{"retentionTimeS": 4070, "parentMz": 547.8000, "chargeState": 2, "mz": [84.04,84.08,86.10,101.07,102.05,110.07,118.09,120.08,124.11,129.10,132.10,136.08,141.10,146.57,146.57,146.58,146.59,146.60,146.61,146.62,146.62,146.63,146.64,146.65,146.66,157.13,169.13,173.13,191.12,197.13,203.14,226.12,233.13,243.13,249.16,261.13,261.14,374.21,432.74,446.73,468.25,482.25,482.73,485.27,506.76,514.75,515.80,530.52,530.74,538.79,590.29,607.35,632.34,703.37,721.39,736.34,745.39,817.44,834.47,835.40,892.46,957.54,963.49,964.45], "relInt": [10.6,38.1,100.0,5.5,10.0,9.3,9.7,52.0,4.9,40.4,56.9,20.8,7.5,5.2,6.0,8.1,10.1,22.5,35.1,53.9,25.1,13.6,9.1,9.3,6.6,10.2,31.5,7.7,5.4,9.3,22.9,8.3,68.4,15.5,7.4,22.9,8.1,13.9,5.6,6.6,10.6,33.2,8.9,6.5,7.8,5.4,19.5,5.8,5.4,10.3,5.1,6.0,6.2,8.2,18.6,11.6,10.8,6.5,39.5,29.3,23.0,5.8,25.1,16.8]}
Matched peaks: 132.10 is y1, 203.14 is y2, 607.35 is y5, 721.39 is y6, 834.47 is y7, 261.13 is b2, 374.21 is b3, 745.39 is b6, 892.46 is b7, 446.73 is b7²⁺, 963.49 is b8, 482.25 is b8²⁺, 703.37 is y6-H2O, 817.44 is y7-NH3, 197.13 is b2-CH4SO, 233.13 is a2, 515.80 is parent-CH4SO²⁺, 538.79 is parent-H2O²⁺, 485.27 is internal-LNKE, 84.04 is imm E-H2O, 84.08 is imm K-NH3, 86.10 is imm L/I, 102.05 is imm E, 120.08 is imm F
Assignment: M(+15.99)ILNKEFAL
Assignment confidence: 0.99
Modifications: oxidation on M1
Molecular formula: C50H83N11O14S
Precursor mass error: +1.2 ppm
Bonds covered: 6 of 8
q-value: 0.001
From protein: Bifunctional heparan sulfate N-deacetylase/N-sulfotransferase 4 (NDST4, Q9H3R1)
Location: 399-407
Species: Homo sapiens
Neutral mass: 1093.585 Da
Order not shown by the fragments: M1-I2, K5-E6

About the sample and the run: Taxonomy: Homo sapiens. Recorded for this sample: run type: fraction series; strain: SK-N-MC expressing HLA-A*02:01; material: cells; health: Ewing sarcoma; treatment: interferon gamma; dose: 100 IU/mL; time: 24 h; extract: HLA class I peptides (bb7.2 immunoprecipitation); fraction: 8. Undigested sample; no protease applied. Instrument = Orbitrap Fusion; fragmentation = HCD.